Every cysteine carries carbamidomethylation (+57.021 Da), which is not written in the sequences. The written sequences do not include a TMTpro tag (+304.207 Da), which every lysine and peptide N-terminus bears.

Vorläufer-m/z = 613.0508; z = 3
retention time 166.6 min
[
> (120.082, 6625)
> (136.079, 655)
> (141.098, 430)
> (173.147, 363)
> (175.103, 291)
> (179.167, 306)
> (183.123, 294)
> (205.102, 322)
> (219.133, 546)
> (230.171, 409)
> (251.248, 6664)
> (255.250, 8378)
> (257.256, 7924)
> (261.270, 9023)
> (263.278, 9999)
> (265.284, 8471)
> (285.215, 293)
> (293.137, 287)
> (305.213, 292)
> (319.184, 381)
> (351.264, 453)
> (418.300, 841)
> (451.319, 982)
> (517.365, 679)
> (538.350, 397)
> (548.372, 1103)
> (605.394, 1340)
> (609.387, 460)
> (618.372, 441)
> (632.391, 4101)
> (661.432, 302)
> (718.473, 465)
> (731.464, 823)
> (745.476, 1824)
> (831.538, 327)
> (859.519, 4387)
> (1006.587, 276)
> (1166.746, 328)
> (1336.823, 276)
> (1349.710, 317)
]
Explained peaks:
  451.319 y1+ +K
  548.372 y2+ +P
  605.394 y3+ +G
  718.473 y4+ +I
  418.300 b1+ +I
  517.365 b2+ +V
  632.391 b3+ +D
  745.476 b4+ +L
  859.519 b5+ +N
  1006.587 b6+ +F
  120.082 imm. F
  305.213 cleaved tag
Putative peptide: IVDLNFLIGPK
Conf.: 99%
Monoisotopic mass: 1836.1370 Da
Bonds covered: 10 of 10
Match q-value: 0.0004

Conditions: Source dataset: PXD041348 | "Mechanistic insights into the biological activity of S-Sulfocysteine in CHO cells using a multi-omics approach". The sample was obtained from Cricetulus griseus. Sample conditions: run type: fraction series; strain: CHO-K1 GS; material: cells; extract: tryptic peptides, high pH reversed-phase fraction; fraction: fraction 4. The digest was prepared with trypsin. Instrument of acquisition: timsTOF Pro.